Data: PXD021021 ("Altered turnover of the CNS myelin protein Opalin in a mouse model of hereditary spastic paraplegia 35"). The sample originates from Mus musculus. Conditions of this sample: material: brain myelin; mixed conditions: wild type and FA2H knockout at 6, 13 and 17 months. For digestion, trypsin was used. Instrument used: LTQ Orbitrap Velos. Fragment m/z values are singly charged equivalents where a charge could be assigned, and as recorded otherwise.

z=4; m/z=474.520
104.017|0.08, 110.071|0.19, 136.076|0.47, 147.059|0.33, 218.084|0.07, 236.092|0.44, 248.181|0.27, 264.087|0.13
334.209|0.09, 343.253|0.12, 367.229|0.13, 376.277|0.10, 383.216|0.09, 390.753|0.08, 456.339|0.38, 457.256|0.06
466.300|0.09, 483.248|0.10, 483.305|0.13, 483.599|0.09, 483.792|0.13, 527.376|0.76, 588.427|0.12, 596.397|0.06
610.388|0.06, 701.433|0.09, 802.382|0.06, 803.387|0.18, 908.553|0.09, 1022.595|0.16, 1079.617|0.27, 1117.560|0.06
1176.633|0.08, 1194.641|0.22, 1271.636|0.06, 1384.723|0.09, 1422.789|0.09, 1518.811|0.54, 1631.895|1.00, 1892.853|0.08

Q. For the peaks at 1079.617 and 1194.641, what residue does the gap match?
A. A residue mass of 115.027, that of aspartate (D), matches the observed gap of 115.024.

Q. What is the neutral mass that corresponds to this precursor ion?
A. Applying (m/z − 1.00728) × 4 yields 1894.051 Da.

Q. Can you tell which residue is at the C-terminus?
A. K, lysine.

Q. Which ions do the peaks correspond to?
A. [(376.277, "y1"), (610.388, "y3"), (334.209, "y4++"), (390.753, "y5++"), (908.553, "y7"), (1022.595, "y9"), (1079.617, "y10"), (1194.641, "y11"), (343.253, "b1"), (456.339, "b2"), (527.376, "b3"), (1176.633, "y11-H2O"), (110.071, "H immonium")]

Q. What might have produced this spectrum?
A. [+229.1629]-IIAC[+71.0371]DGGGGALGHPK[+229.1629]
Assignment confidence: 0.99

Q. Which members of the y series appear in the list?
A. y1, y3, y4, y5, y7, y9, y10 and y11.

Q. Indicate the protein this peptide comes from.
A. NADH dehydrogenase [ubiquinone] iron-sulfur protein 6, mitochondrial (Ndufs6, P52503), residues 76 to 90.

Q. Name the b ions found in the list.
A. b1, b2 and b3.